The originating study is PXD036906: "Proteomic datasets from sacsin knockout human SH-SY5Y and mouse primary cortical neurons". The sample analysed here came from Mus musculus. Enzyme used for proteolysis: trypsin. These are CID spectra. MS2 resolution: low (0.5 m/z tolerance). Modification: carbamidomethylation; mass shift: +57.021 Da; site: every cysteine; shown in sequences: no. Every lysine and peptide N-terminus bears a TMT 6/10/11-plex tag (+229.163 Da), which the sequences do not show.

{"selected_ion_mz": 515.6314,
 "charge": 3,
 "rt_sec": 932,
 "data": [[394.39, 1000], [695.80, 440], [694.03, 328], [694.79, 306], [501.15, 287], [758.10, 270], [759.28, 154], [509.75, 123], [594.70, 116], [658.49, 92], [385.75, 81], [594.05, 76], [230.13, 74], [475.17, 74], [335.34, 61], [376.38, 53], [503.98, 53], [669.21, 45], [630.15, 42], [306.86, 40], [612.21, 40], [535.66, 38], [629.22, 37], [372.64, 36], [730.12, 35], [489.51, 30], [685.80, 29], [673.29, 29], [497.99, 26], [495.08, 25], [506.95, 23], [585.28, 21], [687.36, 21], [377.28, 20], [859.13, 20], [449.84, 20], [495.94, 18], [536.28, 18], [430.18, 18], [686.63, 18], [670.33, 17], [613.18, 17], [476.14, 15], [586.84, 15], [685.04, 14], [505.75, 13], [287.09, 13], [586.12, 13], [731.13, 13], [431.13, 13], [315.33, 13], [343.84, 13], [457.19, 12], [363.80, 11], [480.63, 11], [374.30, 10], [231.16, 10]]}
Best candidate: GSTPGETGPRK
How sure: near certain
Runners-up: -
Modifications: only the fixed ones; Elemental formula: C60[13C]8H115N17[15N]2O21; Calculated mass: 1543.8724 Da; Precursor error: -0.0 ppm; Cleavages seen: 3 of 10; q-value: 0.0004; Neutral mass: 1543.872 Da; Residues whose order the peaks leave open: G1-T3, P4-E6, T7-R10
What each peak is: 394.39 -> y5²⁺, 475.17 -> b3, 476.14 -> b3 M+1, 509.75 -> parent-H2O³⁺, 535.66 -> y8²⁺, 585.28 -> b10²⁺, 758.10 -> b6, 759.28 -> b6 M+1